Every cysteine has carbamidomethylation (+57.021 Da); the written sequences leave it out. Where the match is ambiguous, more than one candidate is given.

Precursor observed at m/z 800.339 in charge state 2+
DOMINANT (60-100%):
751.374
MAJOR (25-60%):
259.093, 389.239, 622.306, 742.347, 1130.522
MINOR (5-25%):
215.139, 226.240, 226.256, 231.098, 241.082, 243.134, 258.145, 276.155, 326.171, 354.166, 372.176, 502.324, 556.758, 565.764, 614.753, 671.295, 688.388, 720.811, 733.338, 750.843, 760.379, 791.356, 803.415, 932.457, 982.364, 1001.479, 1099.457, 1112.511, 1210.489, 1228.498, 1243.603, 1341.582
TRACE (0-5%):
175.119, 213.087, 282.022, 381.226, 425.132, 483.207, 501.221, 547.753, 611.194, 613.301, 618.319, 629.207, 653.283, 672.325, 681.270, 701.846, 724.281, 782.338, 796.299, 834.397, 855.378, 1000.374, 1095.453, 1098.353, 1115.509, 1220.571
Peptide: EEIES[Phospho]EDGEILEK
Confidence: 0.99
Also possible: none found
Formula: C63H103N14O32P
Calculated monoisotopic mass: 1598.6600 Da
Explained intensity: 59%
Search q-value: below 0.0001
Observed mass: 1598.663 Da
Stretches of unproven order: G8-E9, E12-K13
Identified fragments: y2 276.16, y3 389.24, y4 502.32, y6 688.39, y7 803.42, y8 932.46, y9 1099.46, y10 1228.50, y10++ 614.75, y11 1341.58, y11++ 671.30, b2 259.09, b3 372.18, b4 501.22, b9 1098.35, y2-H2O 258.15, y9-H3PO4 1001.48, y10-H3PO4 1130.52, y10-H2O 1210.49, y10-H3PO4++ 565.76, y11-H3PO4 1243.60, y11-H3PO4++ 622.31, b2-H2O 241.08, b3-H2O 354.17, b4-H2O 483.21, b9-H3PO4 1000.37, a2 231.10, int EI-CO 215.14, int EI 243.13

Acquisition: The sample was obtained from Arabidopsis thaliana. Sample details: strain: Col-0; genotype: wild type; material: root; treatment: abscisic acid (ABA); dose: 50 µM; time: 0 min; extract: phosphopeptide enrichment (HAMMOC). Enzymatic digestion was performed using trypsin. Instrument = Q Exactive; fragmentation = HCD.